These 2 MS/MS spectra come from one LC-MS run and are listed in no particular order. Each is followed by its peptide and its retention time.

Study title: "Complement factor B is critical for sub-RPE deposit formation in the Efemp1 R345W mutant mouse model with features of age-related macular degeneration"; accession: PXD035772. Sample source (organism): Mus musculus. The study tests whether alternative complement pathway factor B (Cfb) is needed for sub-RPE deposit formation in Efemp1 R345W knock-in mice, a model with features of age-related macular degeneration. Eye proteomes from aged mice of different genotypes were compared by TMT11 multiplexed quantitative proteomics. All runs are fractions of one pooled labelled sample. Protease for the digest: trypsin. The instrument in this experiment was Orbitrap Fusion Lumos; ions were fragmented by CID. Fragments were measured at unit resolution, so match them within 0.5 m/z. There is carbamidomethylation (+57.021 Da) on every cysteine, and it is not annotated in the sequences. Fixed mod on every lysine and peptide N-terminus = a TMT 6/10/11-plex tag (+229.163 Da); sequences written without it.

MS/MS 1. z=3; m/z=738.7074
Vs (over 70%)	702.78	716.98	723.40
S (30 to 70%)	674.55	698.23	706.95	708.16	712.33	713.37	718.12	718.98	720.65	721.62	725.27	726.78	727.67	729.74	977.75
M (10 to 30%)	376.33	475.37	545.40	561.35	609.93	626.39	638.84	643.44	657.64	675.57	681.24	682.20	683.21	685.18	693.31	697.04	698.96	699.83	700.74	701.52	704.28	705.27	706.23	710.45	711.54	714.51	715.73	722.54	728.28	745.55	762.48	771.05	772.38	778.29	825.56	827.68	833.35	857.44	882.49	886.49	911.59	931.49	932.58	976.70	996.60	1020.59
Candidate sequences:
- AVQDENFNANHALSGLER 99%
Identified fragments:
561.35: y(5)
609.93: b(9)²⁺
643.44: b(4)
674.55: y(6)
675.57: y(6) isotope
745.55: y(7)
771.05: b(12)²⁺
772.38: b(5)
827.68: b(13)²⁺
882.49: y(8)
886.49: b(6)
996.60: y(9)
1020.59: b(17)²⁺
RT (min): 113.1

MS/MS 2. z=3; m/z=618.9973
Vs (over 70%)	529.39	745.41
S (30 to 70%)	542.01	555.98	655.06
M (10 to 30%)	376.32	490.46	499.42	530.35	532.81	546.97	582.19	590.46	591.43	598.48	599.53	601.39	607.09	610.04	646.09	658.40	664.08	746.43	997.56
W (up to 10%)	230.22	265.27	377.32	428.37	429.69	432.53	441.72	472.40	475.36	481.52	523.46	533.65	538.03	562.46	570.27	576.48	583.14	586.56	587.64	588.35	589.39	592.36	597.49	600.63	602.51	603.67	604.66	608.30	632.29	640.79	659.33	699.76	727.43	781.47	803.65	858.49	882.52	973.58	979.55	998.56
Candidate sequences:
- VVYW(kyn)TDISEPSIGR 90%
Identified fragments:
265.27: y(5)²⁺
428.37: b(2)
429.69: y(8)²⁺
499.42: b(6)²⁺
529.39: y(5)
530.35: y(5) isotope
538.03: y(10)²⁺
546.97: b(7)-H2O²⁺
555.98: b(7)²⁺
590.46: b(8)-H2O²⁺
591.43: b(3)
592.36: b(3) isotope
599.53: b(8)²⁺
655.06: b(9)-H2O²⁺
658.40: y(6)
659.33: y(6) isotope
664.08: b(9)²⁺
727.43: y(7)-H2O
745.41: y(7)
746.43: y(7) isotope
781.47: b(4)
858.49: y(8)
882.52: b(5)
973.58: y(9)
979.55: b(6)-H2O
997.56: b(6)
998.56: b(6) isotope
RT (min): 174.3